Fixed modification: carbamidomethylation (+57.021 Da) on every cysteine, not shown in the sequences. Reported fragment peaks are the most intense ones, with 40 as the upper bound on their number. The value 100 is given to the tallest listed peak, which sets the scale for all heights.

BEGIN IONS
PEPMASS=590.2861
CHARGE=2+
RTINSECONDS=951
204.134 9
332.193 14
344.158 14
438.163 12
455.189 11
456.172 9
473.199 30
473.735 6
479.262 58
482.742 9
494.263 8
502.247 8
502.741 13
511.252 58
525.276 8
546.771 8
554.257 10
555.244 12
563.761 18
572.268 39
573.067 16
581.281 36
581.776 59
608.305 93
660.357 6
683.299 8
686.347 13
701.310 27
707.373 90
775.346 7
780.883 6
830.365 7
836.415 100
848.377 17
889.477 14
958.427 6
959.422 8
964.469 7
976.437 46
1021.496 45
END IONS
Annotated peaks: 204.134 -> y2 +GK, 332.193 -> y3 +Q, 479.262 -> y4 +F, 608.305 -> y5 +E, 707.373 -> y6 +V, 836.415 -> y7 +E, 964.469 -> y8 +Q, 482.742 -> y8^2, 1021.496 -> y9 +G, 511.252 -> y9^2, 546.771 -> y10^2 +A, 344.158 -> b4, 473.199 -> b5 +E, 572.268 -> b6 +V, 701.310 -> b7 +E, 848.377 -> b8 +F, 976.437 -> b9 +Q, 473.735 -> y8-H2O^2, 502.247 -> y9-H2O^2, 502.741 -> y9-NH3^2, 455.189 -> b5-H2O, 456.172 -> b5-NH3, 554.257 -> b6-H2O, 555.244 -> b6-NH3, 683.299 -> b7-H2O, 830.365 -> b8-H2O, 958.427 -> b9-H2O, 581.281 -> prec-H2O^2, 581.776 -> prec-NH3^2
Call: SAGQEVEFQGK
ID confidence: confident
PTMs: none
Precursor error: +0.7 ppm
Organism: Staphylococcus aureus
Residues whose order the peaks leave open: G10-K11

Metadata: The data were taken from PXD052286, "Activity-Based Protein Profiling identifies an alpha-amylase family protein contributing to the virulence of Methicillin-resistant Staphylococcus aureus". organism=Staphylococcus aureus. Sample details: strain: USA300 JE2; material: cells; medium: tryptic soy agar with 100 mM MgCl2; time: 24 h growth; extract: streptavidin enrichment of probe-labelled proteins. The protease here was trypsin. Fragmentation by CID; spectra measured on LTQ Orbitrap.